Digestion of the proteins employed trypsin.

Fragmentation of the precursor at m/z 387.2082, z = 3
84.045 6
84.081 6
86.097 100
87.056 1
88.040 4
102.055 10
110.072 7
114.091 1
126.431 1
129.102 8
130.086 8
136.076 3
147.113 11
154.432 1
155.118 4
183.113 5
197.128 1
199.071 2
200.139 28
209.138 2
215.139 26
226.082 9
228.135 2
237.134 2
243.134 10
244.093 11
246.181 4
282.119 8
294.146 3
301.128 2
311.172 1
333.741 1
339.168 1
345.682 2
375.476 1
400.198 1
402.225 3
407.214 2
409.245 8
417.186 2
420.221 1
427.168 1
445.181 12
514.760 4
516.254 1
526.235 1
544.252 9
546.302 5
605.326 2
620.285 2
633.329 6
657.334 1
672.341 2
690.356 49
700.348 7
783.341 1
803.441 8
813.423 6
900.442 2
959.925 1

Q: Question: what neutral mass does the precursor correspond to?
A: 1158.603 Da, which is the difference m/z − 1.00728 multiplied by 3.

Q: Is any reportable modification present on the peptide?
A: Nope.

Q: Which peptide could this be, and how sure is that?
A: LENIGSHYVK - 99%

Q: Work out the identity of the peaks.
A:
y1 +K 147.11
y2 +V 246.18
y3 +Y 409.25
y4 +H 546.30
y5 +S 633.33
y6 +G 690.36
y6++ 345.68
y7 +I 803.44
y7++ 402.23
b2 +LE 243.13
y1-H2O 129.10
y1-NH3 130.09
y6-H2O 672.34
y9-H2O++ 514.76
b3-H2O 339.17
a2 215.14
int NI-CO 200.14
int EN-H2O 226.08
int NI 228.14
int EN 244.09
int GSH 282.12
int HY 301.13
int HYV 400.20
int GSHY 445.18
Imm-E-H2O 84.05
Imm-K-NH3 84.08
Imm-L/I 86.10
Imm-N 87.06
Imm-E 102.06
Imm-H 110.07
Imm-Y 136.08